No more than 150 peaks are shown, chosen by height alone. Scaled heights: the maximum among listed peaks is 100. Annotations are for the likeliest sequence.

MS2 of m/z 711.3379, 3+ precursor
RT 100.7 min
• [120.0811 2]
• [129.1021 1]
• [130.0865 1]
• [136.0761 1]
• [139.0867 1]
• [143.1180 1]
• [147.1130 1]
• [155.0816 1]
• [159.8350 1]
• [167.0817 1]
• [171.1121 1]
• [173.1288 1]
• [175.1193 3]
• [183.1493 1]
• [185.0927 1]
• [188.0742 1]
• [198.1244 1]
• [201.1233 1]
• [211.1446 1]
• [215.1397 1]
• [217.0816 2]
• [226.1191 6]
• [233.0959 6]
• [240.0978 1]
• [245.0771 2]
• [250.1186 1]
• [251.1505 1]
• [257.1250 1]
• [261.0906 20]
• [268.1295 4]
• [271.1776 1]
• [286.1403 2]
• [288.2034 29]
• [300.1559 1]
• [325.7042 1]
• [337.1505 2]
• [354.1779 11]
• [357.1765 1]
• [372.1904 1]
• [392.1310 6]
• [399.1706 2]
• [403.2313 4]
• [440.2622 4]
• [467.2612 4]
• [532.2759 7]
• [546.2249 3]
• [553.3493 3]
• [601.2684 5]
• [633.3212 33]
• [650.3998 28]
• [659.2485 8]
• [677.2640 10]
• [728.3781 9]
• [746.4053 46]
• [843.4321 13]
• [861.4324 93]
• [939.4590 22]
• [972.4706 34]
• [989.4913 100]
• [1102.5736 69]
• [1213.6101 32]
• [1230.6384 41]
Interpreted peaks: [(989.4913, "y8"), (861.4324, "y7"), (1102.5736, "y9"), (746.4053, "y6"), (1230.6384, "y10"), (972.4706, "y8-NH3"), (633.3212, "y5"), (1213.6101, "y10-NH3"), (288.2034, "y2"), (261.0906, "b2"), (354.1779, "int(PQQ)"), (677.2640, "b6"), (728.3781, "y12^2"), (659.2485, "b6-H2O"), (532.2759, "y4"), (226.1191, "int(PQ)"), (233.0959, "a2"), (392.1310, "b3"), (403.2313, "y3"), (268.1295, "int(PST-H2O)"), (467.2612, "int(PQQL)"), (175.1193, "y1"), (286.1403, "int(PST)"), (245.0771, "int(ED)"), (217.0816, "int(ED-CO)"), (215.1397, "int(LT)"), (357.1765, "int(LQN(deam))"), (257.1250, "int(QQ)"), (198.1244, "int(PQ-CO)"), (167.0817, "int(PS-H2O)"), (271.1776, "y2-NH3"), (185.0927, "int(PS)")]
Sequences that fit: {"MEMPSTPQQLQN(deam)LTEDIR": "99%"}
Chemical formula: C88H146N24O33S2 | Mass error: -0.3 ppm | Share of listed intensity explained: 86% | Backbone bonds with an ion: 13 of 17 | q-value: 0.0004 | Protein match: Laminin subunit beta-1 (LAMB1, P07942) | Protein's organism: Homo sapiens | Measured neutral mass: 2130.992 Da | Order taken from the database: M1-E2, P4-T6, P7-Q8

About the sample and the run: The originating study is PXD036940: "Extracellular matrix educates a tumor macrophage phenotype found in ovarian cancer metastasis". The sample was sourced from Homo sapiens. Conditions of this sample: clinical group: ovarian cancer metastasis; extract: ECM enrichment, urea solubilization, trypsin digest. Digestion of the proteins employed trypsin. The experiment used Q Exactive as its mass spectrometer.